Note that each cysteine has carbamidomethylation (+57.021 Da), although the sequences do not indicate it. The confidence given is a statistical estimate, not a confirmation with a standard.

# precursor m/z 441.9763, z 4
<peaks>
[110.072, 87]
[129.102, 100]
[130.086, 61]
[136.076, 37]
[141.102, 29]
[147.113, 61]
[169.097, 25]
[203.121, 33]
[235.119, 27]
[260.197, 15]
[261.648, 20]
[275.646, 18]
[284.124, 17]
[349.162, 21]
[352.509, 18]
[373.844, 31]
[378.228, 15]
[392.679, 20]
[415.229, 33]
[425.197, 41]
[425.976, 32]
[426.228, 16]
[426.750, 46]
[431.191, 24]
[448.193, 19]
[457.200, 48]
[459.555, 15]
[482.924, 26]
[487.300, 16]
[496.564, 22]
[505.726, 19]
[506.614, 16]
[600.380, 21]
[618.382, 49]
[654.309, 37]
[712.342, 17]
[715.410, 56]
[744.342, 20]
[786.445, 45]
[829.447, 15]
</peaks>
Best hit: HRAGQM[Oxidation]SEPHSGLTLK
P(correct): 99%
Molecular formula: C73H121N25O24S
Theoretical neutral mass: 1763.8737 Da
Precursor mass error: +1.4 ppm
Intensity explained: 55%
Bonds covered: 9 of 15
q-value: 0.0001
From protein: Adhesion G protein-coupled receptor B3 (ADGRB3, O60242)
Protein's organism: Homo sapiens
Measured neutral mass: 1763.876 Da
Peaks accounted for:
<peaks>
[110.072, 87] imm(H)
[129.102, 100] y1-H2O
[130.086, 61] y1-NH3
[136.076, 37] none
[141.102, 29] none
[147.113, 61] y1
[169.097, 25] none
[203.121, 33] none
[235.119, 27] internal PH
[260.197, 15] y2
[261.648, 20] none
[275.646, 18] b5 2+
[284.124, 17] none
[349.162, 21] b6 2+
[352.509, 18] none
[373.844, 31] none
[378.228, 15] y7 2+
[392.679, 20] b7 2+
[415.229, 33] none
[425.197, 41] none
[425.976, 32] parent-CH4SO 4+
[426.228, 16] parent-CH4SO 4+ M+1
[426.750, 46] y8 2+
[431.191, 24] b12 3+
[448.193, 19] b8-H2O 2+
[457.200, 48] b8 2+
[459.555, 15] none
[482.924, 26] none
[487.300, 16] none
[496.564, 22] none
[505.726, 19] b9 2+
[506.614, 16] none
[600.380, 21] none
[618.382, 49] y6
[654.309, 37] none
[712.342, 17] none
[715.410, 56] none
[744.342, 20] b14-H2O 2+
[786.445, 45] none
[829.447, 15] none
</peaks>

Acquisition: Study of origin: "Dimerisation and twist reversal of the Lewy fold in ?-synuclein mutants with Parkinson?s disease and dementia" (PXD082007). Sample from Homo sapiens. Sarkosyl-insoluble pellets dissolved in hexafluoroisopropanol, dried, reduced/alkylated in urea, digested with Lys-C then trypsin, desalted on C18/Poros R3 stage tips; label-free LC-MS/MS on Q Exactive Plus Orbitrap. Conditions of this sample: material: brain; extract: sarkosyl-insoluble fraction; method: label-free LC-MS/MS, Q Exactive Plus. Proteins were cut into peptides with trypsin. Fragment ions were generated by HCD.